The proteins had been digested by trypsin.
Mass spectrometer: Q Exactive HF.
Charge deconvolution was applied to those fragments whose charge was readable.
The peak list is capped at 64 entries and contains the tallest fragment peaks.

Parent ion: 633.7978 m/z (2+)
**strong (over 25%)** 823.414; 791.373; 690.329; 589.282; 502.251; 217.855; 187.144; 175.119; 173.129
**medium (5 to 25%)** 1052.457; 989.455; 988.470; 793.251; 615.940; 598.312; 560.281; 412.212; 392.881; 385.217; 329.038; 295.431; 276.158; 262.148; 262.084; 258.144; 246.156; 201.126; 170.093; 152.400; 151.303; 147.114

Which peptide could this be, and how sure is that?
- TLNM[Oxidation]TTSPEEK | 99%

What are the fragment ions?
y1 (147.114), y2 (276.158), y4 (502.251), y5 (589.282), y6 (690.329), y7 (791.373), y9 (1052.457), y2-18 (258.144), a2 (187.144)

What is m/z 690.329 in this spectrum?
The peak at m/z 690.329 is the ion y6, which here means the last 6 residues (TSPEEK), charge 1+.

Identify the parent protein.
GMP synthase [glutamine-hydrolyzing] (GMPS, P49915), residues 326 to 336.